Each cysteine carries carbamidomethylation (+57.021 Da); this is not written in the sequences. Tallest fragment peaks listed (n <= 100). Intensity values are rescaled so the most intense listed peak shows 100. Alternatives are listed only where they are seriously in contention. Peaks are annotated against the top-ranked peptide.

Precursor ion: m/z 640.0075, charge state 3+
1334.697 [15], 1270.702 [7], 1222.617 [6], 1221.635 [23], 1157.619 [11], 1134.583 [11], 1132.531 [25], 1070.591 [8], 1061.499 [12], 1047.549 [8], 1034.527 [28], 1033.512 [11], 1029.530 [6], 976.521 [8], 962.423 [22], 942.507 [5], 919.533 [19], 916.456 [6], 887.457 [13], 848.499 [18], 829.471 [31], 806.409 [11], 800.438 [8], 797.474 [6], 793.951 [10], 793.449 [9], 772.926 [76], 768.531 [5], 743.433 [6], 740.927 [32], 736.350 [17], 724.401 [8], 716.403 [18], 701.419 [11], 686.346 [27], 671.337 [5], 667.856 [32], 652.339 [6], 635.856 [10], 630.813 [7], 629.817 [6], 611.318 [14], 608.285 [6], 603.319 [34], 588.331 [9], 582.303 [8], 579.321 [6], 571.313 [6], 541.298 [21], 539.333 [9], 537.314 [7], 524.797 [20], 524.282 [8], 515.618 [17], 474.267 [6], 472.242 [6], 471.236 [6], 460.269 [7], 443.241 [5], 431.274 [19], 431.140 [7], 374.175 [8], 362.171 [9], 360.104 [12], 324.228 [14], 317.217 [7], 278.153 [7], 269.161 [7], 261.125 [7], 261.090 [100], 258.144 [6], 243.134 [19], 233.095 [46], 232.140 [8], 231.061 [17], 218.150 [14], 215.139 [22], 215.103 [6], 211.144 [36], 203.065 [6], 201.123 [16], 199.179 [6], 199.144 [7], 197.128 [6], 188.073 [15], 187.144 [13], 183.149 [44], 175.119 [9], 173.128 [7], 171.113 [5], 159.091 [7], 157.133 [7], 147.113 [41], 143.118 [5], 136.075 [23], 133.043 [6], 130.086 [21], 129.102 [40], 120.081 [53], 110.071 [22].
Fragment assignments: 261.090 is b_2, 772.926 is y_14++, 233.095 is a_2, 147.113 is y_1, 129.102 is y_1-H2O, 603.319 is y_5, 667.856 is y_12++, 740.927 is y_14-CH4SO++, 829.471 is y_15++, 1221.635 is y_11, 130.086 is y_1-NH3, 431.274 is y_3, 716.403 is y_6, 515.618 is y_14+++, 1334.697 is y_12, 611.318 is y_11++, 324.228 is int(LPI), 1134.583 is y_10, 1157.619 is y_11-CH4SO, 635.856 is y_12-CH4SO++, 374.175 is b_3, 1047.549 is y_9, 976.521 is y_8, 724.401 is y_13++, 524.282 is y_9++, 1070.591 is y_10-CH4SO, 1270.702 is y_12-CH4SO, 797.474 is y_15-CH4SO++, 579.321 is y_11-CH4SO++, 471.236 is b_4, 942.507 is b_9
Putative peptide: MELPIISSAM[Oxidation]LIGDQRK
Posterior probability: 99%
Other candidates: none close
Intensity explained: 45%
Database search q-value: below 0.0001
Protein: Long-chain-fatty-acid--CoA ligase ACSBG1 (Acsbg1, Q99PU5)
Taxon: Mus musculus
Precursor neutral mass: 1917.001 Da
Order taken from the database: M1-E2, M10-L11, G13-D14, Q15-R16

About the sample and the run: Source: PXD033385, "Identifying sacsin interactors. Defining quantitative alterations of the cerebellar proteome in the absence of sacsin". Organisms in this study: Homo sapiens and Mus musculus. The digest was prepared with trypsin. Peptide fragmentation: HCD.